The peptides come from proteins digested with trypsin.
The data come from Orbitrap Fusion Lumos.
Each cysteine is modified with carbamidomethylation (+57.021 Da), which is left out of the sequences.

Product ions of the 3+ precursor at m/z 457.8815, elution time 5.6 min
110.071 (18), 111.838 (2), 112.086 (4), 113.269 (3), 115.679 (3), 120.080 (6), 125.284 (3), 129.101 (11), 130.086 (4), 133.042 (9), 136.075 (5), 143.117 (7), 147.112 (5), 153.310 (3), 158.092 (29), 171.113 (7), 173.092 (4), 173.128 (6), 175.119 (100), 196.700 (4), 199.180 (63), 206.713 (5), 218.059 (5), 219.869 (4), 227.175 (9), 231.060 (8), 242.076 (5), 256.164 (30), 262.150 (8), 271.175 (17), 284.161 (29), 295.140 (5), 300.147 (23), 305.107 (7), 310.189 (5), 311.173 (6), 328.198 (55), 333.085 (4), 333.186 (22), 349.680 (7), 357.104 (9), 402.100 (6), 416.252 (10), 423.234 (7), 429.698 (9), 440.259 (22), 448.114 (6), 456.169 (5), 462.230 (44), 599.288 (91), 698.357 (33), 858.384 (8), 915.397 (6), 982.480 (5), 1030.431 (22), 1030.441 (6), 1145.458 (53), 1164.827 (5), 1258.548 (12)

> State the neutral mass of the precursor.
Neutral mass = 3 × (m/z − 1.00728) = 1370.623 Da.

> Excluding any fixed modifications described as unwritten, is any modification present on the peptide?
Negative.

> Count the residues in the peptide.
Residue count: 12.

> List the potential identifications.
LLDDGCVHEASR (near certain)

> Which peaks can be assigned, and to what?
m/z 175.119: y1
m/z 599.288: y5
m/z 199.180: a2
m/z 1145.458: y10
m/z 462.230: y4
m/z 698.357: y6
m/z 158.092: y1-NH3
m/z 300.147: y5(2+)
m/z 333.186: y3
m/z 110.071: imm(H)
m/z 1258.548: y11
m/z 429.698: y7(2+)
m/z 227.175: b2
m/z 133.042: imm(C(cam))
m/z 231.060: internal DD
m/z 262.150: y2
m/z 858.384: y7
m/z 349.680: y6(2+)
m/z 915.397: y8
m/z 448.114: internal DDGC
m/z 1030.441: y9
m/z 218.059: internal GC
m/z 333.085: internal DGC
m/z 112.086: imm(R-NH3)

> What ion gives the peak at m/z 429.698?
The signal at m/z 429.698 corresponds to y7(2+), namely the last 7 residues (CVHEASR), charge 2+.

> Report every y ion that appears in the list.
y1, y2, y3, y4, y5, y6, y7, y8, y9, y10 and y11.

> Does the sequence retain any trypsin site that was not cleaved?
Count: 0.

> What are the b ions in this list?
b2.